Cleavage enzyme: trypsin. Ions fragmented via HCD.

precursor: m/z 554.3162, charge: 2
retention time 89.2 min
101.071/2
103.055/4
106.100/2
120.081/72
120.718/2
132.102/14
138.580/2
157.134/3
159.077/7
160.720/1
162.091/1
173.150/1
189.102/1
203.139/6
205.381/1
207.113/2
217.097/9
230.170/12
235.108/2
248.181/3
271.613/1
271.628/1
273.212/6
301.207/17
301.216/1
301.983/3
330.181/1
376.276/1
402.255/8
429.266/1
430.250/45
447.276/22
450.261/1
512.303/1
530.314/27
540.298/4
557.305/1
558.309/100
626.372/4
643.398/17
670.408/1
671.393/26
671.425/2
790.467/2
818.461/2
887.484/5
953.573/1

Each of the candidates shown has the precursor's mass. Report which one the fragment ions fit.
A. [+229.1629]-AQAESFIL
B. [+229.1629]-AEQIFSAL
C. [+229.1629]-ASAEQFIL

Option B. Matched b and y ions stand at 3 for A, 7 for B and 2 for C.

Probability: 99%
Interpreted peaks: 101.071 is imm Q; 120.081 is imm F; 132.102 is y1; 159.077 is internal SA; 203.139 is y2; 207.113 is internal FS-CO; 217.097 is internal FS-H2O; 230.170 is cleaved tag; 235.108 is internal FS; 273.212 is a1; 301.207 is b1; 402.255 is a2; 430.250 is b2; 530.314 is a3; 540.298 is b3-H2O; 558.309 is b3; 643.398 is a4; 671.393 is b4; 790.467 is a5; 818.461 is b5; 887.484 is b6-H2O